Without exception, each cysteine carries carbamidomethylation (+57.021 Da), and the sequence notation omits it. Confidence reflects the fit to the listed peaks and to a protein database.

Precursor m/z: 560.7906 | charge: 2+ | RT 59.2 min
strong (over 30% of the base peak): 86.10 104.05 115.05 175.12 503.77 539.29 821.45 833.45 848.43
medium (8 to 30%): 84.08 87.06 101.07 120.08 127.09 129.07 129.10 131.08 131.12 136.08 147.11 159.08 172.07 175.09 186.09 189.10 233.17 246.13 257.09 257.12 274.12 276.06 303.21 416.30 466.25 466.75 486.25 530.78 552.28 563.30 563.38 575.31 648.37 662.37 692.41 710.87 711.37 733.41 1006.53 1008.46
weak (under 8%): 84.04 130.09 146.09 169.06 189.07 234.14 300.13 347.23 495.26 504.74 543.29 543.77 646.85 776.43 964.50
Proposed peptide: (+43.01)-AGQEEFLKR
Conf.: highly likely, 85%
Modified residues: carbamylation on the N-terminus
Chemical formula: C48H77N15O16
Theoretical neutral mass: 1119.5673 Da
Mass error: -0.6 ppm
Explained intensity: 41%
Measured neutral mass: 1119.567 Da
Residues whose order the peaks leave open: E5-F6
Assignments:
84.04	immonium E-H2O
84.08	immonium K-NH3
86.10	immonium L/I
87.06	a1
101.07	immonium Q
115.05	b1
120.08	immonium F
172.07	b2
175.12	y1
300.13	b3
303.21	y2
416.30	y3
466.25	y7-H2O++
466.75	y7-NH3++
495.26	y8-NH3++
503.77	y8++
552.28	p-NH3++
692.41	y5
821.45	y6
1006.53	y8

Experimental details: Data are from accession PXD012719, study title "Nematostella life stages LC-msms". In terms of species, the sample is from Nematostella vectensis. Protease: trypsin. MS instrument: Q Exactive | fragmentation: HCD.